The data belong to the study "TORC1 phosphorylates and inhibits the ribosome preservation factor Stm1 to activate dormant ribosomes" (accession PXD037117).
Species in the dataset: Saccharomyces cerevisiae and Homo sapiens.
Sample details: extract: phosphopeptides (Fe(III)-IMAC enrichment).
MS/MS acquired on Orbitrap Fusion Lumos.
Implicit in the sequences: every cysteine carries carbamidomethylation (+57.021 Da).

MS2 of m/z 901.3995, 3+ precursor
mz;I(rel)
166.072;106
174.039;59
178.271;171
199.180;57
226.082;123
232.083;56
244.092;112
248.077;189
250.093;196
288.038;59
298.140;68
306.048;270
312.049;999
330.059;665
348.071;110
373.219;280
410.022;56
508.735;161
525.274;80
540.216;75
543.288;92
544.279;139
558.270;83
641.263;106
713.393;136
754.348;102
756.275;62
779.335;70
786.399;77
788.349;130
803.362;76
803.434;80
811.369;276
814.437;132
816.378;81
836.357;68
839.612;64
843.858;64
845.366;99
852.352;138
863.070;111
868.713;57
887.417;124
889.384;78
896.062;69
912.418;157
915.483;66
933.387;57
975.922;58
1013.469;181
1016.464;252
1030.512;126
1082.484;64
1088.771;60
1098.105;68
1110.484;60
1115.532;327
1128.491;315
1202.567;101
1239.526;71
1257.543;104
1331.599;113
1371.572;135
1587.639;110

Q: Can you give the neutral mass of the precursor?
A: 2701.177 Da, calculated as (m/z − 1.00728) × 3.

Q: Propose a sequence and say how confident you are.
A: KKNESNDAEVSENEDTTGLTS[Phospho]PTR (confidence 95%)

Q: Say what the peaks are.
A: 1115.532 b10+, 1128.491 y10+, 373.219 y3+, 811.369 y7+, 1016.464 b9+, 1013.469 y9+, 508.735 b9++, 912.418 y8+, 713.393 y7-H3PO4+, 1371.572 y12+, 814.437 y8-H3PO4+, 1030.512 y10-H3PO4+, 887.417 b8+, 226.082 int NE-H2O, 1331.599 b12+, 244.092 int NE, 1587.639 y14+, 641.263 y5+, 1257.543 y11+, 754.348 y6+, 1202.567 b11+, 845.366 b15++, 543.288 y5-H3PO4+, 558.270 b10++, 816.378 b7+, 540.216 y4+, 1239.526 y11-H2O+, 779.335 b14-NH3++, 836.357 b15-H2O++, 915.483 y9-H3PO4+, 843.858 y15++, 1110.484 y10-H2O+

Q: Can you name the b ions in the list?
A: b7, b8, b9, b10, b11, b12 and b15.

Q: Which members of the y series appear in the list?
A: y3, y4, y5, y6, y7, y8, y9, y10, y11, y12, y14 and y15.

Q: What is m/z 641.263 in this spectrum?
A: m/z 641.263 is assigned as y5+, that is, the last 5 residues (TSPTR), charge 1+.